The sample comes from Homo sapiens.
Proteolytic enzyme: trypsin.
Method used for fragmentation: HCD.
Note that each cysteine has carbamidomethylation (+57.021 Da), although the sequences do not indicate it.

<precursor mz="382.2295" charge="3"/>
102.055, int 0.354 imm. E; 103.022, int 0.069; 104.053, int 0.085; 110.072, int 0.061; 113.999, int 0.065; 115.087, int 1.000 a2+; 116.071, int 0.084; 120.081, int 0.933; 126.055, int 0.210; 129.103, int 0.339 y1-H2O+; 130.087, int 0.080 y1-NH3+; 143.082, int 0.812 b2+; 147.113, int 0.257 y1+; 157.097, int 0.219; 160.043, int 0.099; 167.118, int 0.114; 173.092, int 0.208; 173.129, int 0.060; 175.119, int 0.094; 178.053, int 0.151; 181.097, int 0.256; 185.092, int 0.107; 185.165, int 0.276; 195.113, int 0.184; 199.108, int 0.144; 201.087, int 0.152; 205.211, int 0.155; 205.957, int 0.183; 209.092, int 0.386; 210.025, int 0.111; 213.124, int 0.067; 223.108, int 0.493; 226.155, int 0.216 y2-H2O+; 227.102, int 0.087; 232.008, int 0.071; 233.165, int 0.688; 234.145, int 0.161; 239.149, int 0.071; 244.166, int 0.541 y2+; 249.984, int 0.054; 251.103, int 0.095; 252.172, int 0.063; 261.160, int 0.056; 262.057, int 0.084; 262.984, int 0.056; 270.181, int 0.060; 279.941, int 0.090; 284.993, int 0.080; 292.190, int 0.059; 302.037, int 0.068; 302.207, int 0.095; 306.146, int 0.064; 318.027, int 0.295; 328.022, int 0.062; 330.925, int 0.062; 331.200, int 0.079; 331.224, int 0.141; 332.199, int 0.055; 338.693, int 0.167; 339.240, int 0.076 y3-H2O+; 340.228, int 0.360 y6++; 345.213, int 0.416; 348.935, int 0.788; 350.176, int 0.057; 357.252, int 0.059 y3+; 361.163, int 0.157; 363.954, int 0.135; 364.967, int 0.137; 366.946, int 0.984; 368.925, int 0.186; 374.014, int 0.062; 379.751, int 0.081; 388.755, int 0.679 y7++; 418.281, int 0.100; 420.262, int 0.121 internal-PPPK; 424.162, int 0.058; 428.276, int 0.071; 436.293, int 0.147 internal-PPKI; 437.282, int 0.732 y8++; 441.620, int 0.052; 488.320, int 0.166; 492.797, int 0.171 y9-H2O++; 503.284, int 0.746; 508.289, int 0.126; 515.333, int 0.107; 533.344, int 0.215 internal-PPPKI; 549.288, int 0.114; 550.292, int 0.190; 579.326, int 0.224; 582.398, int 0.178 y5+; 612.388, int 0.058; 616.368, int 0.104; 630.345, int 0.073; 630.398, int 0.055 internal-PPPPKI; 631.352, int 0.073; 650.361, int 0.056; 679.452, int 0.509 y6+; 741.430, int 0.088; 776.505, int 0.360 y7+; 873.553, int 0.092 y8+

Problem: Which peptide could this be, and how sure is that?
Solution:
- AAEPPPPKIPK (99%)